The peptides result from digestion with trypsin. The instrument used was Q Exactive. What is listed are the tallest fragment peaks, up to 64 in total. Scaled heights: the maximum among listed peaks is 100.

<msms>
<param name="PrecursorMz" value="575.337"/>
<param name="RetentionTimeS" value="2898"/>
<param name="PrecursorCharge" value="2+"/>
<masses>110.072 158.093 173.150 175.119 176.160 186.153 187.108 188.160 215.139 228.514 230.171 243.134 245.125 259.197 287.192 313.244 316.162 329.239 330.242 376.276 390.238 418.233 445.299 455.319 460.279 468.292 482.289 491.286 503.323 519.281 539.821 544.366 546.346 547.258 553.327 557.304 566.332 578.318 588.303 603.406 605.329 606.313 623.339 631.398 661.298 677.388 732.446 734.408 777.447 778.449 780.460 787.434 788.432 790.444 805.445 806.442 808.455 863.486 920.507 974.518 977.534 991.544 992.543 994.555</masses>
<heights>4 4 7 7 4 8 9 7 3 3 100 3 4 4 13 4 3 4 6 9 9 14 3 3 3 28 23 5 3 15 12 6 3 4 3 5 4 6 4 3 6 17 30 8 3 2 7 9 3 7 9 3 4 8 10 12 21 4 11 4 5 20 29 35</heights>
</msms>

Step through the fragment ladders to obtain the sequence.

Neutral precursor mass: 1148.659 Da, from m/z 575.337 at charge 2+.

y ladder as read from the C-terminus, with water plus a proton (19.018) as the base:
y2 187.108: +168.090 = possibly A + P
y3 544.366: +357.258 = K(+229.16)
y4 631.398: +87.032 = S
y5 732.446: +101.048 = T
y6 863.486: +131.040 = M
MH+ minus the last y ion: 286.18 = G with the terminal +229.16

b ladder as read from the N-terminus, with a proton (1.007) as the base:
b1 287.192: +286.185 = G with the terminal +229.16
b2 418.233: +131.041 = M
b3 519.281: +101.048 = T
b4 606.313: +87.032 = S
Subtract the last b ion from the whole peptide (MH+, less water): 525.34 = an unassigned stretch

Sequence with mass gaps: (+229.16)-GMTSK(+229.16)[168.090 Da].

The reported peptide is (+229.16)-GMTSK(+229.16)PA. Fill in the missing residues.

PA weighs 168.090, for the gap of 168.090.
Calculated mass 1148.663 Da; observed 1148.659 Da.

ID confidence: highly likely
Ions assigned: 187.108 y2, 544.366 y3, 631.398 y4, 732.446 y5, 863.486 y6, 287.192 b1, 418.233 b2, 519.281 b3, 606.313 b4, 482.289 b5++, 588.303 b4-H2O, 259.197 a1, 390.238 a2, 491.286 a3, 578.318 a4, 566.332 prec-H2O++, 546.346 internal TSK(+229.16), 677.388 internal MTSK(+229.16), 230.171 tag ion